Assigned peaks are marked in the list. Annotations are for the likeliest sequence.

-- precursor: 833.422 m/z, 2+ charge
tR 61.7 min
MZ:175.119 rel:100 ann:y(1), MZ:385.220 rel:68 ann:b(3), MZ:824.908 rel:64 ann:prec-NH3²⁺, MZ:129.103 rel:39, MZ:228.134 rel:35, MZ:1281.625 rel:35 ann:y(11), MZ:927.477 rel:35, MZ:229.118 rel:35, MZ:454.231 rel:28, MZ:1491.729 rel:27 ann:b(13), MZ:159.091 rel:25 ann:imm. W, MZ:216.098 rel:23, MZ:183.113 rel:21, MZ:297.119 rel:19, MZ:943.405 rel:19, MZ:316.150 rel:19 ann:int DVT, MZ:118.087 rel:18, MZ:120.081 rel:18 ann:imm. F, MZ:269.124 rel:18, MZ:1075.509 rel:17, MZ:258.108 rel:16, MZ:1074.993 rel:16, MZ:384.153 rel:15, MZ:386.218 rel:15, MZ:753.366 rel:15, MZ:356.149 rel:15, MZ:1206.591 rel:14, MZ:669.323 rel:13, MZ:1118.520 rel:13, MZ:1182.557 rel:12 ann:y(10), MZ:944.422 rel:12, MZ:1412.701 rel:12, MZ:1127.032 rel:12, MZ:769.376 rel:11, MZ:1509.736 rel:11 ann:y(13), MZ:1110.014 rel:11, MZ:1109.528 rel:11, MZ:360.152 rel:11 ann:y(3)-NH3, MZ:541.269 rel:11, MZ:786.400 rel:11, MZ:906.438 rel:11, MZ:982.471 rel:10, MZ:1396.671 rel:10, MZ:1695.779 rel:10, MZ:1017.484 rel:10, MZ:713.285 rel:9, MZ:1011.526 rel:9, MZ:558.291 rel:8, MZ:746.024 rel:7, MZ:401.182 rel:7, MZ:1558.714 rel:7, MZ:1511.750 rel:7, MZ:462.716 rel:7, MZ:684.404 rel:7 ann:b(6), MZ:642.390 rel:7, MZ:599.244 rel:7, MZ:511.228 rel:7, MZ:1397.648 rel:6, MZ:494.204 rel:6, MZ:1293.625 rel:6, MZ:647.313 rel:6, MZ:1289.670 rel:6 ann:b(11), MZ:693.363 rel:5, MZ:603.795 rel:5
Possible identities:
  RLDVTVQSFGWSDR, near certain
Mods: none | Molecular formula: C73H112N22O23 | Explained intensity: 37% | Observed mass: 1664.829 Da

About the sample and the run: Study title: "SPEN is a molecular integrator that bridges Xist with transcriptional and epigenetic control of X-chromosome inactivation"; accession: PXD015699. The sample was sourced from Mus musculus. Conditions of this sample: material: nuclear extract; extract: GFP-trap immunoprecipitate. The proteins had been digested by trypsin. The fragmentation method was HCD, and the measurements were made on Q Exactive HF-X.